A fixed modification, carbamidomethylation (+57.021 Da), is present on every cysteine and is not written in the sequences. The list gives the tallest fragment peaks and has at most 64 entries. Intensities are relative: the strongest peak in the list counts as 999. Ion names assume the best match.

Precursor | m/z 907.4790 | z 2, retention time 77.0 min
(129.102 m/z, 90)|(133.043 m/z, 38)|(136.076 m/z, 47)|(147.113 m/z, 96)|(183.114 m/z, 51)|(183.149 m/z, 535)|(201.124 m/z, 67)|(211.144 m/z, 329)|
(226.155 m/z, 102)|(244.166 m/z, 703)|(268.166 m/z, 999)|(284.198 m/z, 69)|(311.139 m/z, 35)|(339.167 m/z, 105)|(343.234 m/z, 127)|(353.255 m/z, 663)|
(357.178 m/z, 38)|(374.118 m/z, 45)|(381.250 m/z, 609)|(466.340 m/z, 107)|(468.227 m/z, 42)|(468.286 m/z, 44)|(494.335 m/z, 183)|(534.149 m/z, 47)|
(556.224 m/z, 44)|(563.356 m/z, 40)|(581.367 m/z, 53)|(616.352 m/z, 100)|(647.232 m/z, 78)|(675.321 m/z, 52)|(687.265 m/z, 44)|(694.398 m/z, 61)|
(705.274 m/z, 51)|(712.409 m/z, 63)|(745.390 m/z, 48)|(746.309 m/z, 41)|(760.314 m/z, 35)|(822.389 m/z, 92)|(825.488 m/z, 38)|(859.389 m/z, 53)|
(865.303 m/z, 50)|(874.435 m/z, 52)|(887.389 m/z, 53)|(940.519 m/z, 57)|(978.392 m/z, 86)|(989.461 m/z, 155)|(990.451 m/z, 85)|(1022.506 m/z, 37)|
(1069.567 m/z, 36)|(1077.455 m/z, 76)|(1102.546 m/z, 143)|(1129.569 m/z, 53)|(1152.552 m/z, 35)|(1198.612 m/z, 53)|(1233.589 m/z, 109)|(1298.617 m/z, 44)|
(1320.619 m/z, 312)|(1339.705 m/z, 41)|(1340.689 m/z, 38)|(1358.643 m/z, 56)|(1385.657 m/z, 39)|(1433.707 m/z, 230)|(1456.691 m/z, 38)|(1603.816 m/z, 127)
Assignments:
y1-H2O: 129.102
imm. C(cam): 133.043
y1: 147.113
int(IS-H2O): 183.114
a2: 183.149
int(IS): 201.124
b2: 211.144
y2-H2O: 226.155
y2: 244.166
b3: 268.166
int(LGI): 284.198
y3: 343.234
a4: 353.255
int(DEE): 374.118
b4: 381.250
a5: 466.340
b5: 494.335
int(DEEC): 534.149
b6-H2O: 563.356
b6: 581.367
y5: 616.352
b7-H2O: 694.398
b7: 712.409
y6: 745.390
b8: 825.488
y7: 874.435
b9: 940.519
y8: 989.461
b10: 1069.567
y9: 1102.546
b11: 1198.612
y10: 1233.589
y11: 1320.619
b12: 1358.643
y12: 1433.707
y14: 1603.816
Candidates: {"PLGIISMLDEECIVPK": "99%"}
Chemical formula: C80H136N18O25S2
Calculated mass: 1812.9365 Da
Share of listed intensity explained: 82%
Bonds covered: 14 of 15
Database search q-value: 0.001

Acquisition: Cleavage enzyme: trypsin. Fragmentation was done with HCD.